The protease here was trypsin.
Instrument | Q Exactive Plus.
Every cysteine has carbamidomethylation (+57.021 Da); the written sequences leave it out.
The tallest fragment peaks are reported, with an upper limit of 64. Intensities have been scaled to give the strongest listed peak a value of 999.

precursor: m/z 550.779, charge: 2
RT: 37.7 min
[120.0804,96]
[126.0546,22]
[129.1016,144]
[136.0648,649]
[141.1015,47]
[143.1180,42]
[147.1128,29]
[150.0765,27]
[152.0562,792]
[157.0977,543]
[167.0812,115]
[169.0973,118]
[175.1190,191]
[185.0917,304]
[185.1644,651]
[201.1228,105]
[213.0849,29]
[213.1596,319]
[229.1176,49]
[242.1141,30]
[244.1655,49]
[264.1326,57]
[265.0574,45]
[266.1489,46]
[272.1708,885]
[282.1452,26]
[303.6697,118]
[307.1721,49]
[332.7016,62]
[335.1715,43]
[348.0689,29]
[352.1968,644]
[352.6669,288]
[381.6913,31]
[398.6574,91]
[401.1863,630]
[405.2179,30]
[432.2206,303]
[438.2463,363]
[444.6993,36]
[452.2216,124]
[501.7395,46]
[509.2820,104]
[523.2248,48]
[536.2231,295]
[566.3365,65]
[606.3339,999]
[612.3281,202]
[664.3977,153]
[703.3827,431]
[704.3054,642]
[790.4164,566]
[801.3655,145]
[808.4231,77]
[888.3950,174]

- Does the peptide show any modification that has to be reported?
  Yes, the following: phosphorylation on S8.

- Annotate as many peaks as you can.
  {"175.1190": "y1", "272.1708": "y2", "536.2231": "y4", "704.3054": "y6", "801.3655": "y7", "401.1863": "y7^2", "888.3950": "y8", "444.6993": "y8^2", "213.1596": "b2", "438.2463": "y4-H3PO4", "509.2820": "y5-H3PO4", "606.3339": "y6-H3PO4", "303.6697": "y6-H3PO4^2", "703.3827": "y7-H3PO4", "352.1968": "y7-H3PO4^2", "790.4164": "y8-H3PO4", "185.1644": "a2", "141.1015": "internal PA-CO", "157.0977": "internal SP-CO", "167.0812": "internal SP-H2O", "169.0973": "internal PA", "185.0917": "internal SP", "201.1228": "internal IS", "264.1326": "internal SPP-H2O", "265.0574": "internal PS(ph)", "266.1489": "internal PPA", "282.1452": "internal SPP"}

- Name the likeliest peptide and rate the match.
  VISPPAPS(ph)PR - confident, 99%

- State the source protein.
  Proliferation marker protein Ki-67 (MKI67, P46013), residues 577 to 586.

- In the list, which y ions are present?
  y1, y2, y4, y6, y7 and y8.

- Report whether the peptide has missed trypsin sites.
  None present.